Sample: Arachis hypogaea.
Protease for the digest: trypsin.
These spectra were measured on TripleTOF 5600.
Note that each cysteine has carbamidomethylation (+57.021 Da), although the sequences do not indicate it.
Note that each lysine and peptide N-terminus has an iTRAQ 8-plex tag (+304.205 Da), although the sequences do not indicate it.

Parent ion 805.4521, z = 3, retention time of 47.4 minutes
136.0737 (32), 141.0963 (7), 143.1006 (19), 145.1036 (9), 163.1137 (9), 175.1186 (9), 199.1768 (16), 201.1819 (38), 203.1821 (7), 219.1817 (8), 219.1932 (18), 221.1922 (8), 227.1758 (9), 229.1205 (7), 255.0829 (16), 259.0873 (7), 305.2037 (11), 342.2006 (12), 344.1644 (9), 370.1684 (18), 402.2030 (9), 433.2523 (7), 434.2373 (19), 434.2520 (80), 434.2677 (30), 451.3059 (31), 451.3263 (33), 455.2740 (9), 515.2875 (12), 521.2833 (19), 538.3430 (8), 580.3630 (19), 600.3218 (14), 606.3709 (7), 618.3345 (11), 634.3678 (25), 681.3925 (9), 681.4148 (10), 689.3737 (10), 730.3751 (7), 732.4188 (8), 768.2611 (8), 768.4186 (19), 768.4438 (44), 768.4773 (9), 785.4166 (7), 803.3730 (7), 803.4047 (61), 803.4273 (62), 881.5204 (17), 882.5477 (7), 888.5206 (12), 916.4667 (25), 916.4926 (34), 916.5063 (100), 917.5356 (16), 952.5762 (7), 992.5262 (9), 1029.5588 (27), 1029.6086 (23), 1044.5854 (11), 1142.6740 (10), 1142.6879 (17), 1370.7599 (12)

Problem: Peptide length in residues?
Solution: 16 residues.

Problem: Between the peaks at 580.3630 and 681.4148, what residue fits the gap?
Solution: Here the gap is 101.0518, a match for threonine (T) with its residue mass of 101.0477.

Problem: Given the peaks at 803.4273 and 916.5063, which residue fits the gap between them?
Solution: Taking the difference yields 113.0790, in agreement with leucine or isoleucine (L/I), residue mass 113.0841.

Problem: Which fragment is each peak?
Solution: 451.3263 y1, 580.3630 y2, 681.4148 y3, 768.4438 y4, 881.5204 y5, 1044.5854 y6, 434.2520 b1, 618.3345 b3, 689.3737 b4, 803.4273 b5, 916.5063 b6, 1029.6086 b7, 1142.6740 b8, 1370.7599 b10, 600.3218 b3-H2O, 785.4166 b5-H2O, 227.1758 internal LI, 229.1205 internal LD, 342.2006 internal LLD, 136.0737 immonium Y

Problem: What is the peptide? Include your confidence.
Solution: EPSANLILLDYISTEK (0.99)

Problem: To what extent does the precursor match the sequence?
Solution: The expected m/z is 805.4595, making the error -9.1 ppm.

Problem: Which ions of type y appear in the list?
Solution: y1, y2, y3, y4, y5 and y6.